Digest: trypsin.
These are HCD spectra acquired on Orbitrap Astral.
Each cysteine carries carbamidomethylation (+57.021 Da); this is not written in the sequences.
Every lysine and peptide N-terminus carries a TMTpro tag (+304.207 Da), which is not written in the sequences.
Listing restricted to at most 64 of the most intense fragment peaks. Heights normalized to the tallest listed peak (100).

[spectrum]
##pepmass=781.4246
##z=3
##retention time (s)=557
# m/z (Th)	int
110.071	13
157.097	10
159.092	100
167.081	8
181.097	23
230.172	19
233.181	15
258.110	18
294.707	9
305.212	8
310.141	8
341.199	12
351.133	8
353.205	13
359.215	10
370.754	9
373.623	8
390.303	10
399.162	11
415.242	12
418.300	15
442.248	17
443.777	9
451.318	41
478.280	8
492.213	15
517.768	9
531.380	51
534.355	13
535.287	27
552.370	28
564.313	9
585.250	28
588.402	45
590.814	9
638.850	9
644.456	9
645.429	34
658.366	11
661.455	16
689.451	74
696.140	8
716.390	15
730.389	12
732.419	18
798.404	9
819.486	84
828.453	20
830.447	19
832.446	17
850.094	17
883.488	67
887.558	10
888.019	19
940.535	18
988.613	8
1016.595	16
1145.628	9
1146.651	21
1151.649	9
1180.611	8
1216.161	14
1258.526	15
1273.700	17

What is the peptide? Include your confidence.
{"LLGTPTEEQWPSM[Oxidation]TK": 0.99}

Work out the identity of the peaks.
- immonium W, 159.09
- int. EQ, 258.11
- y3-H2O(2+), 341.20
- a1, 390.30
- b1, 418.30
- y5(2+), 442.25
- y1, 451.32
- b2, 531.38
- y2-H2O, 534.36
- y6(2+), 535.29
- y2, 552.37
- int. PTEEQ, 585.25
- b3, 588.40
- y7-NH3(2+), 590.81
- a4, 661.46
- b4, 689.45
- y5-CH4SO, 819.49
- y5, 883.49
- b6, 887.56
- b7, 1016.60
- b8, 1145.63
- y7-NH3, 1180.61
- b9, 1273.70

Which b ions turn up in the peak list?
b1, b2, b3, b4, b6, b7, b8 and b9.

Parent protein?
Cyclin-dependent kinase 5 (CDK5, Q00535), residues 218 to 232.